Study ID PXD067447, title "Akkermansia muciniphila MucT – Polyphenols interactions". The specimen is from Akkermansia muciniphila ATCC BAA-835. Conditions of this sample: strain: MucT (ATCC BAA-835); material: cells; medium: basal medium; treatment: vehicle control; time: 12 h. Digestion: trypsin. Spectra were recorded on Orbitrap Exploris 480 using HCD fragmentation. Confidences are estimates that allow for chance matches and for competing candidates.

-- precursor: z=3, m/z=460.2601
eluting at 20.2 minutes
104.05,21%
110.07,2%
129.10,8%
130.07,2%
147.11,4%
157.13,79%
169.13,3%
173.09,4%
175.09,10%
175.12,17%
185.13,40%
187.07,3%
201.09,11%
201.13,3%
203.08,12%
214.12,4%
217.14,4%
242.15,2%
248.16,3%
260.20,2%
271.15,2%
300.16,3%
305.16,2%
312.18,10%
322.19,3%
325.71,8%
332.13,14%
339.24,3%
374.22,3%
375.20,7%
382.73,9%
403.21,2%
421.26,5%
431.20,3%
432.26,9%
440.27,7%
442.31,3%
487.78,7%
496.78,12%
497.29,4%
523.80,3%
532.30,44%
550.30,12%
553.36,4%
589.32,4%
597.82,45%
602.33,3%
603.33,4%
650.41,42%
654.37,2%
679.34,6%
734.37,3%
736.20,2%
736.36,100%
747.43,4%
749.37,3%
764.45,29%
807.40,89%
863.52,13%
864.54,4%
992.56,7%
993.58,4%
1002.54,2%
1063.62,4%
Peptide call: ALMAEVNPLKHR
Confidence: 99%
Molecular formula: C60H103N19O16S
Monoisotopic mass: 1377.7551 Da
Precursor error: +2.4 ppm
Cleavages seen: 11 of 11
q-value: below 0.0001
Species: Akkermansia muciniphila
Order not shown by the fragments: none
Matched peaks:
175.12 → y1
312.18 → y2
440.27 → y3
553.36 → y4
650.41 → y5
325.71 → y5++
764.45 → y6
382.73 → y6++
863.52 → y7
432.26 → y7++
992.56 → y8
496.78 → y8++
532.30 → y9++
597.82 → y10++
654.37 → y11++
185.13 → b2
487.78 → y8-H2O++
523.80 → y9-NH3++
157.13 → a2
173.09 → int. AE-CO
175.09 → int. MA-CO
201.09 → int. AE
203.08 → int. MA
214.12 → int. VN
332.13 → int. MAE
339.24 → int. PLK
431.20 → int. MAEV
104.05 → immonium M
110.07 → immonium H
Likely interfering peptide: IAGEEVFR (2+), giving b3 242.15, y3 421.26, y4 550.30, y5 679.34, y6 736.36, y7 807.40